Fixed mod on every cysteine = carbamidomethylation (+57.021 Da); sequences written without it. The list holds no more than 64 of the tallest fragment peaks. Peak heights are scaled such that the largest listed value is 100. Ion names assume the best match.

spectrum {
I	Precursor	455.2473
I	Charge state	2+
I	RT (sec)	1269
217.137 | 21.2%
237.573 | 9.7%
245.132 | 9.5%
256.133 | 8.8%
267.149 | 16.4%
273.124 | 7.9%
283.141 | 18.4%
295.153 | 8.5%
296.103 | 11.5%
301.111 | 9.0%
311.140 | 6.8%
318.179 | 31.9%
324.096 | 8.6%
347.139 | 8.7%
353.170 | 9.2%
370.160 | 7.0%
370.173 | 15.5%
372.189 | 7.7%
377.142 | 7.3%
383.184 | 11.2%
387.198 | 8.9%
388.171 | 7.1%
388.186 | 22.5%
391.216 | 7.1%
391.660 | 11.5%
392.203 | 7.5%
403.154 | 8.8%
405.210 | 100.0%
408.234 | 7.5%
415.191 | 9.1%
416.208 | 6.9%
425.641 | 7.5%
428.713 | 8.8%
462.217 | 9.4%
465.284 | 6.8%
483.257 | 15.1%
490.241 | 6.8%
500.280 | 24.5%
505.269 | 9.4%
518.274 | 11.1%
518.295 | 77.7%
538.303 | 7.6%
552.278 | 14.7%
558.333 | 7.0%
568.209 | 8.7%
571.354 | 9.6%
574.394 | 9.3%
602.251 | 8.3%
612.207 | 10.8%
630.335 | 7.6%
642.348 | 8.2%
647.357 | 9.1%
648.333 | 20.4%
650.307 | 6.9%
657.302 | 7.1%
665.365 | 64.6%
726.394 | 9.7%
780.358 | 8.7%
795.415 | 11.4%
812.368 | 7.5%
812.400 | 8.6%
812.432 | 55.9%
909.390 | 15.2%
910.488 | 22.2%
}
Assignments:
217.137 a2+
245.132 b2+
318.179 y3+
372.189 internal-LSNG
387.198 y4-H2O+
388.186 y4-NH3+
392.203 b3+
405.210 y4+
500.280 y5-H2O+
518.295 y5+
647.357 y6-H2O+
648.333 y6-NH3+
665.365 y6+
795.415 y7-NH3+
812.432 y7+
Putative IDs:
1) PFFLSNGK, 0.99
Molecular formula: C44H64N10O11
Precursor mass error: +4.9 ppm
Intensity explained: 50%
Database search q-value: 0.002
Observed mass: 908.480 Da

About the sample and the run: Enzyme: trypsin. Recorded on timsTOF Pro.